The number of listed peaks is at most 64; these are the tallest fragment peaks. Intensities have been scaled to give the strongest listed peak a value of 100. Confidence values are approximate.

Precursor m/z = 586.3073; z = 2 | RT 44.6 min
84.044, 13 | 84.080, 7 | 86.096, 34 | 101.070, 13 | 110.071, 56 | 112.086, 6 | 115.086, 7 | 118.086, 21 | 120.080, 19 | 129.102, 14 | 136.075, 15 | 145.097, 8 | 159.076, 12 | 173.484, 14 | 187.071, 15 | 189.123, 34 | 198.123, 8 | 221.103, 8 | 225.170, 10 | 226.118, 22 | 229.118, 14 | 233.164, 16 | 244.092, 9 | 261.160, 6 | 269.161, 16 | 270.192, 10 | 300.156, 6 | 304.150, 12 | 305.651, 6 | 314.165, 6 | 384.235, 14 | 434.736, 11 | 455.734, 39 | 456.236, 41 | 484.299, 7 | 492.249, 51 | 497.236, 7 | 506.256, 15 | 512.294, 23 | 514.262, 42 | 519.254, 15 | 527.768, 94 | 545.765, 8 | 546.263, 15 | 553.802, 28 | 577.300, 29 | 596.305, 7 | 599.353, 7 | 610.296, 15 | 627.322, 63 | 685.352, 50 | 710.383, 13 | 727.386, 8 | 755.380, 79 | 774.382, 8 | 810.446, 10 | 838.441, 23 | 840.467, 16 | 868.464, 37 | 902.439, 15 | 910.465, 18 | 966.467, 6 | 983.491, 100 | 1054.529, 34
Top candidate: RLNQDQLDAV
Match probability: 99%
Modified residues: none
Elemental formula: C48H82N16O18
Monoisotopic mass: 1170.5993 Da
Error: +0.6 ppm
Intensity explained: 59%
Bond coverage: 8 of 9
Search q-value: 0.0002
Source protein: Caprin-1 (CAPRIN1, Q14444)
Order not fixed by the main ion series: R1-L2
What each peak is:
mz,ion
983.491,b_8
527.768,b_9^2
755.380,b_6
627.322,b_5
492.249,b_8^2
868.464,b_7
1054.529,b_9
86.096,L/I immonium
189.123,y_2
577.300,precursor-H2O^2
512.294,b_4
118.086,y_1
840.467,a_7
519.254,b_9-NH3^2
610.296,b_5-NH3
187.071,internal-DA
229.118,internal-LD
384.235,b_3
101.070,Q immonium
84.044,Q-NH3 immonium
304.150,y_3
159.076,internal-DA-CO
434.736,b_7^2
270.192,b_2
244.092,internal-QD
727.386,a_6
484.299,a_4
305.651,b_5-NH3^2
300.156,internal-LDA
314.165,b_5^2
966.467,b_8-NH3
112.086,R-NH3 immonium

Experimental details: Sample organism: Homo sapiens. Digestion enzyme: none used. The instrument was Orbitrap Fusion, and the fragmentation method was HCD.